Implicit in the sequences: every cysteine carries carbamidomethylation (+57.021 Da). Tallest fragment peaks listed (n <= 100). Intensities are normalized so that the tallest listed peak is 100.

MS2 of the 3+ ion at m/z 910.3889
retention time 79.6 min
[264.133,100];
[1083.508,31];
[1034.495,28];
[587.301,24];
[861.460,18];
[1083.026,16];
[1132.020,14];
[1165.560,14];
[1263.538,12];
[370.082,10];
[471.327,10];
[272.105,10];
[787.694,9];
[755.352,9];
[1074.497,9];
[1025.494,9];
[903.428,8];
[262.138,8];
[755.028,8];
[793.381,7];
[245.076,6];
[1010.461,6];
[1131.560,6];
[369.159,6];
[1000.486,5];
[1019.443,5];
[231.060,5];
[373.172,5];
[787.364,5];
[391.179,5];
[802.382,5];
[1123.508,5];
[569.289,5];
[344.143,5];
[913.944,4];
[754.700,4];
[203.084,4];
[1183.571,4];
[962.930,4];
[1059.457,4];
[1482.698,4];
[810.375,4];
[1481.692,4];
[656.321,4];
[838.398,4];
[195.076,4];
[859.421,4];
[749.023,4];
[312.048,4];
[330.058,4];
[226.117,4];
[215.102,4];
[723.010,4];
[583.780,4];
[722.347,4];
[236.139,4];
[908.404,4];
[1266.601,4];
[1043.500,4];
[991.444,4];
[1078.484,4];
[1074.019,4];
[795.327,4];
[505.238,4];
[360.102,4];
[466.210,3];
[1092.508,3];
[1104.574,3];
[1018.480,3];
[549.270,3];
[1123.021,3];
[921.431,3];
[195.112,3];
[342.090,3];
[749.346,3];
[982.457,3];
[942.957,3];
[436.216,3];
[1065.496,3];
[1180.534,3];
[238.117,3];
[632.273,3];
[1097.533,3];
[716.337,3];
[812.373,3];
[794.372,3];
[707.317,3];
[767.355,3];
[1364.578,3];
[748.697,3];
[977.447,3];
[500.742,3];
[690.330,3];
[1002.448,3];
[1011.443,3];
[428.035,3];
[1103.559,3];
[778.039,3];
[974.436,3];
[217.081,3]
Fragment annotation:
* 262.138 = y2
* 391.179 = y3
* 587.301 = y5
* 1263.538 = y10
* 632.273 = y10(2+)
* 1364.578 = y11
* 962.930 = y17(2+)
* 991.444 = y18(2+)
* 1132.020 = y21(2+)
* 1180.534 = y22(2+)
* 787.364 = y22(3+)
* 203.084 = b2
* 370.082 = b3
* 373.172 = y3-H2O
* 569.289 = y5-H2O
* 656.321 = y6-H3PO4
* 921.431 = y8-H3PO4
* 1165.560 = y10-H3PO4
* 1266.601 = y11-H3PO4
* 913.944 = y17-H3PO4(2+)
* 1034.495 = y20-H3PO4(2+)
* 1083.026 = y21-H3PO4(2+)
* 1123.508 = y21-NH3(2+)
* 1131.560 = y22-H3PO4(2+)
* 272.105 = b3-H3PO4
* 369.159 = b4-H3PO4
* 466.210 = b5-H3PO4
* 707.317 = b8-H3PO4
* 342.090 = a3
* 344.143 = internal VED
* 436.216 = internal PPPSG
* 787.694 = y22(3+)+i
Likeliest peptide: MAS(+79.97)PPPSGPPSAAHTPFHQS(+79.97)PVEDK
Probability correct: 0.98
Modified residues: phosphorylation on S3 and phosphorylation on S20; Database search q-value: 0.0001; Neutral mass: 2728.145 Da; Residues whose order the peaks leave open: M1-A2, P5-S7, P9-H14, P16-S20, P21-V22, D24-K25

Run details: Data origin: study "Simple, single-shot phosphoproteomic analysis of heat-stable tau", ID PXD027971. Organisms in this study: Macaca mulatta and Rattus norvegicus. Peptides were produced with trypsin as the protease. The instrument used was Q Exactive.